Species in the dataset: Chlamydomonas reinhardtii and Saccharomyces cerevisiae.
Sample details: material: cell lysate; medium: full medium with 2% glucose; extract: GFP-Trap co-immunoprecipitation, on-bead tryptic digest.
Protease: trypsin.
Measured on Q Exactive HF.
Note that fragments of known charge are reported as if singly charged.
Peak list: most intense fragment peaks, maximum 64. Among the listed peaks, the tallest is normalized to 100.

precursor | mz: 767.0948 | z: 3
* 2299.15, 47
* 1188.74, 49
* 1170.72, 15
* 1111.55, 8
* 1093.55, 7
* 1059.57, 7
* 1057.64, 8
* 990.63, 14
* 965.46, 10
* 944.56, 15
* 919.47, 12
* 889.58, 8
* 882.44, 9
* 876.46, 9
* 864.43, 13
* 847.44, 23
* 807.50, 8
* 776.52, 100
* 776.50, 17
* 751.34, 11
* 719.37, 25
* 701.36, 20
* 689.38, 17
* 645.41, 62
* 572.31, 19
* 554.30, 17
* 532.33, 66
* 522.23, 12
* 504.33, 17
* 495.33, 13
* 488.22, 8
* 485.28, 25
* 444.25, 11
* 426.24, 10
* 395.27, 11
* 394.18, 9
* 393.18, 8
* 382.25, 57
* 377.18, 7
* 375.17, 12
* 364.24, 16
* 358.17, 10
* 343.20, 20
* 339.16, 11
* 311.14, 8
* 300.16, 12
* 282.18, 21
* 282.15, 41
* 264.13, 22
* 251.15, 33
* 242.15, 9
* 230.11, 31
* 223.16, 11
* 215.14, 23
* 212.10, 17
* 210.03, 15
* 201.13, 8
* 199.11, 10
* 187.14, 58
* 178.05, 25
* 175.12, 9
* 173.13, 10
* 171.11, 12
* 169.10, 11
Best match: TLQTQFYTQPTTLPALIHIL (prob. 99%)
Modifications: none
Molecular formula: C108H171N25O30
Precursor error: +0.1 ppm
Intensity explained: 54%
Bond coverage: 12 of 19
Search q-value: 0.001
Source protein: Importin subunit beta-4 (KAP123, P40069)
Taxon: Saccharomyces cerevisiae
Neutral mass: 2298.263 Da
Termini: one end was not made by the enzyme
Interpreted peaks: 187.14 = a2+; 215.14 = b2+; 282.15 = internal-PTT-H2O; 282.18 = internal-LPA; 300.16 = internal-PTT; 343.20 = b3+; 358.17 = internal-QTQ; 364.24 = y3-H2O+; 375.17 = internal-YTQ-H2O; 377.18 = internal-TQF; 382.25 = y3+; 393.18 = internal-YTQ; 426.24 = b4-H2O+; 444.25 = b4+; 495.33 = y4+; 532.33 = internal-PALIH; 554.30 = b5-H2O+; 572.31 = b5+; 645.41 = internal-PALIHI; 701.36 = b6-H2O+; 719.37 = b6+; 776.50 = y7+; 864.43 = b7-H2O+; 882.44 = b7+; 889.58 = y8+; 965.46 = b8-H2O+; 990.63 = y9+; 1093.55 = b9-H2O+; 1111.55 = b9+; 1170.72 = y11-H2O+; 1188.74 = y11+